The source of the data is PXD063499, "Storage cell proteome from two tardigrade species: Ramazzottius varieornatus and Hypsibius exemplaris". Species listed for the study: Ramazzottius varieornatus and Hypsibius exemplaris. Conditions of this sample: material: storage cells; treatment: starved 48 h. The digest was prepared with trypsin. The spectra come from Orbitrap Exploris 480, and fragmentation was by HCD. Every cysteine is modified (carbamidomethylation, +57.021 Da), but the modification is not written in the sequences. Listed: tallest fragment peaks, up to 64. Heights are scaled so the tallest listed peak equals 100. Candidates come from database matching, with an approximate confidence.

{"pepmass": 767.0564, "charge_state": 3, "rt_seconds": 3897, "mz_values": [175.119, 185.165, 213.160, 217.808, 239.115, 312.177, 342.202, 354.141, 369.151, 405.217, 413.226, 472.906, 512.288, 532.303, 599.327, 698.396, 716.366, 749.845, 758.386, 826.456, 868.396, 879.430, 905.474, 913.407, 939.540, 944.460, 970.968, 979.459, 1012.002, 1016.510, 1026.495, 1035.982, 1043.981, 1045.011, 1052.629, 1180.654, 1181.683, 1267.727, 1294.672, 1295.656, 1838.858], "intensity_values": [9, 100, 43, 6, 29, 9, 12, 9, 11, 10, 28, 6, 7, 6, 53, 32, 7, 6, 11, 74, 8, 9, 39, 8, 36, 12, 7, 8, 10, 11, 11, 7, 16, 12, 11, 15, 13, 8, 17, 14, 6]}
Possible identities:
1) LVEAEDNM(+15.99)NSQLIQVSVTHR [0.90]
Mass error: +8.7 ppm | Bonds covered: 13 of 19 | Taxon: Ramazzottius varieornatus | Measured neutral mass: 2298.147 Da
Annotation:
y1 175.119
a2 185.165
b2 213.160
internal TH 239.115
y2 312.177
b3 342.202
y7-NH3++ 405.217
y3 413.226
y4 512.288
y5 599.327
y6 698.396
y7 826.456
y15++ 879.430
y8 939.540
y17-NH3++ 970.968
y17++ 979.459
y18-CH4SO++ 1012.002
y18++ 1043.981
y9 1052.629
y11 1267.727